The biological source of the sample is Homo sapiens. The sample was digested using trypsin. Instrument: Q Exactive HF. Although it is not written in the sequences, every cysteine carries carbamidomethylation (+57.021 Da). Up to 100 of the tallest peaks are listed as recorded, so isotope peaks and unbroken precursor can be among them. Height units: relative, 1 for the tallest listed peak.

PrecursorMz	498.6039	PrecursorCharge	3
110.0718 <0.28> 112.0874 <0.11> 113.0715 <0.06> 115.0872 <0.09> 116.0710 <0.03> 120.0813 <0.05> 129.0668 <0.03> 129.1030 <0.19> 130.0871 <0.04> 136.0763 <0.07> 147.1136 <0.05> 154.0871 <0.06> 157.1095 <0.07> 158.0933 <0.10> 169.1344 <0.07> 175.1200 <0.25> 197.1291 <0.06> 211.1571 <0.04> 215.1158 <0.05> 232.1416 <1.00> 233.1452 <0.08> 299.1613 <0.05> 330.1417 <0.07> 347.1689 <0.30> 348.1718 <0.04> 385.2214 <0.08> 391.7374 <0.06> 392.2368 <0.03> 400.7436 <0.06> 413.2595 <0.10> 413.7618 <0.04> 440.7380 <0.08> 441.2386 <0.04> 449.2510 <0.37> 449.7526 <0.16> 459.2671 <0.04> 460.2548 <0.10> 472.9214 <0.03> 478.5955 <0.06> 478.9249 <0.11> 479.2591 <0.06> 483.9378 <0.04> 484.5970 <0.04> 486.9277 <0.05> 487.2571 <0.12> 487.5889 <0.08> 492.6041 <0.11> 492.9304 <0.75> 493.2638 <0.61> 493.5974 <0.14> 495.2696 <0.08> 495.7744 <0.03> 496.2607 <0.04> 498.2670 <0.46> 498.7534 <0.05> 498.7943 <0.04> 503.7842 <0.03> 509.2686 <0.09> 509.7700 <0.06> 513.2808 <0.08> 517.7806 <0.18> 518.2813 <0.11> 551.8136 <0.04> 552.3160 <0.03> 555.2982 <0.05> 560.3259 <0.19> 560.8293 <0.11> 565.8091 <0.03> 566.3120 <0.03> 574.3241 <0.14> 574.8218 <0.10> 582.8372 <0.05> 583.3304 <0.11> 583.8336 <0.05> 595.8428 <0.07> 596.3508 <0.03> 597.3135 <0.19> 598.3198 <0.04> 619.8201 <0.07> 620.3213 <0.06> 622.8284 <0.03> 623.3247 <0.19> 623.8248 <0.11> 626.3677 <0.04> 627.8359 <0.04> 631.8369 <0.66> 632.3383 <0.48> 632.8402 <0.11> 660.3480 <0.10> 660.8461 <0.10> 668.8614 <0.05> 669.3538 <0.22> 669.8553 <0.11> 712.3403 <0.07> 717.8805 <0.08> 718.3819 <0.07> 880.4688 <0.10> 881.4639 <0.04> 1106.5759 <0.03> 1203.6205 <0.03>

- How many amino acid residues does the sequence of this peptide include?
  Residue count: 12.

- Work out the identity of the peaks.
  imm. H 110.07, imm. R-NH3 112.09, b2-NH3++ 120.08, y1-H2O 157.11, y1-NH3 158.09, y1 175.12, y2-NH3 215.12, y2 232.14, y2 isotope 233.15, y5++ 299.16, y3-NH3 330.14, y3 347.17, y3 isotope 348.17, b3 385.22, b6++ 391.74, b6++ isotope 392.24, b7-NH3++ 440.74, b7-NH3++ isotope 441.24, b7++ 449.25, b7++ isotope 449.75, y4 460.25, precursor-H2O+++ 492.60, precursor-NH3+++ 492.93, precursor-NH3+++ isotope 493.26, precursor-NH3+++ 2nd isotope 493.60, b4-H2O 495.27, b8-NH3++ 509.27, b8-NH3++ isotope 509.77, b4 513.28, b8++ 517.78, b8++ isotope 518.28, y9++ 555.30, b9-NH3++ 565.81, b9-NH3++ isotope 566.31, b9++ 574.32, b9++ isotope 574.82, y5 597.31, y5 isotope 598.32, y10++ 619.82, y10++ isotope 620.32, b10-H2O++ 622.83, b10-NH3++ 623.32, b10-NH3++ isotope 623.82, b5 626.37, b10++ 631.84, b10++ isotope 632.34, b10++ 2nd isotope 632.84, b11++ 660.35, y11-NH3++ 660.85, y11++ 669.35, y11++ isotope 669.86, y6 712.34, b7-NH3 880.47

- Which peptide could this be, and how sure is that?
  RVEQIRDHIN(+0.98)GR
Match probability: 99%
Also possible: none in contention

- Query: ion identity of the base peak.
  The ion at m/z 232.1416 is y2, corresponding to the last 2 residues (GR), charge 1+.

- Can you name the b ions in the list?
  b3, b4, b5, b6, b7, b8, b9, b10 and b11.

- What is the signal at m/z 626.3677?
  Identity of m/z 626.3677: b5 - the first 5 residues (RVEQI), charge 1+.

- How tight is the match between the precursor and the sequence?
  From the calculated m/z, 498.6026, an error of +2.7 ppm follows.